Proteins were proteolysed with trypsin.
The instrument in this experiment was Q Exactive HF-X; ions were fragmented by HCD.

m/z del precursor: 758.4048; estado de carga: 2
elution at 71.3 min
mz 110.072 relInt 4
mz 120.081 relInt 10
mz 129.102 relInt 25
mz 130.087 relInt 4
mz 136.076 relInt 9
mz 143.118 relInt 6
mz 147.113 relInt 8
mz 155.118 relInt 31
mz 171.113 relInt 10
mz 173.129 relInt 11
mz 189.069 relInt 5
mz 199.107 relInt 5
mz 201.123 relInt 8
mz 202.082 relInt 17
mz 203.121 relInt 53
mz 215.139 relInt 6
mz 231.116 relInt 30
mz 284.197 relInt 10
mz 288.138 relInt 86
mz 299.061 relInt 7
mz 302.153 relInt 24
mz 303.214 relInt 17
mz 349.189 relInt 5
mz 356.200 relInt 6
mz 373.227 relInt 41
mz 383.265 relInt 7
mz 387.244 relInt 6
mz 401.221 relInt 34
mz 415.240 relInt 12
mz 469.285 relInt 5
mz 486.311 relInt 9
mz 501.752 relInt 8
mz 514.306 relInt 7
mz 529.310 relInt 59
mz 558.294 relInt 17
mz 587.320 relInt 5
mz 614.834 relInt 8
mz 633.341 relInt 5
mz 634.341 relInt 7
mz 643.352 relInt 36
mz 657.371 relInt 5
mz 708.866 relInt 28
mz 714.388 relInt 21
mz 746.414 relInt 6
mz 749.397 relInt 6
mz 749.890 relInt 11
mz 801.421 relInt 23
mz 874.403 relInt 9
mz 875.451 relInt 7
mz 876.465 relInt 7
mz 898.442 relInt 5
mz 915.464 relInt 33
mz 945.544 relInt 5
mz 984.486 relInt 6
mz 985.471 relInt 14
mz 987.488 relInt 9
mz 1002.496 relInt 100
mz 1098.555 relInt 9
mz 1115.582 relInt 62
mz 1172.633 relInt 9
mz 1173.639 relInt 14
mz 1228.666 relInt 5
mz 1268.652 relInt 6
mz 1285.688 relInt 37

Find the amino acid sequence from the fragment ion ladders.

A neutral mass of 1514.795 Da follows from the precursor at m/z 758.4048 with charge 2+.

Here is the y series, read from the C-terminus and starting from water plus a proton (19.018):
y1 147.113: +128.095 = K
y2 303.214: +156.101 = R
y4 529.310: +226.096 = a gap that may be E + P (this step gives no order)
y5 657.371: +128.061 = Q
y6 714.388: +57.017 = G
y7 801.421: +87.033 = S
y8 915.464: +114.043 = N
y9 1002.496: +87.032 = S
y10 1115.582: +113.086 = L/I
y11 1228.666: +113.084 = L/I
y12 1285.688: +57.022 = G
Going from the last y ion to the whole peptide (MH+): 230.11 = a gap that may be M + V (this step gives no order)

For the b series, read from the N-terminus and start from a proton (1.007):
b2 231.116: +230.109 = a gap that may be E + T, or M + V (this step gives no order)
b3 288.138: +57.022 = G
b4 401.221: +113.083 = L/I
b5 514.306: +113.085 = L/I
b(n) 987.488: +473.182 = a stretch that the mass alone does not identify

These singly charged ions give only part of the sequence: {230.109}GLLSNSGQ{226.096}RK. Any L could be I.

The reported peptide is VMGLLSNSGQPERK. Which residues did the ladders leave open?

VM accounts for the 230.109 gap (calc. 230.109).
PE accounts for the 226.096 gap (calc. 226.095).
Whole peptide: calculated 1514.788 Da, measured 1514.795.

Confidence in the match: 0.99
Explained peaks: y1-18 at 129.102 | y1-17 at 130.087 | internal-GL-28 at 143.118 | y1 at 147.113 | internal-GL at 171.113 | internal-LS-28 at 173.129 | internal-MG at 189.069 | internal-LS at 201.123 | internal-SN at 202.082 | a2 at 203.121 | b2 at 231.116 | internal-GLL at 284.197 | b3 at 288.138 | internal-MGL at 302.153 | y2 at 303.214 | a4 at 373.227 | b4 at 401.221 | internal-MGLL at 415.240 | a5 at 486.311 | y9^2 at 501.752 | b5 at 514.306 | y4 at 529.310 | y10^2 at 558.294 | y11^2 at 614.834 | y12-18^2 at 634.341 | y12^2 at 643.352 | y5 at 657.371 | y13^2 at 708.866 | y6 at 714.388 | parent-18^2 at 749.397 | parent-17^2 at 749.890 | y7 at 801.421 | y8-17 at 898.442 | y8 at 915.464 | y9-18 at 984.486 | y9-17 at 985.471 | b10 at 987.488 | y9 at 1002.496 | y10-17 at 1098.555 | y10 at 1115.582 | y11 at 1228.666 | y12-17 at 1268.652 | y12 at 1285.688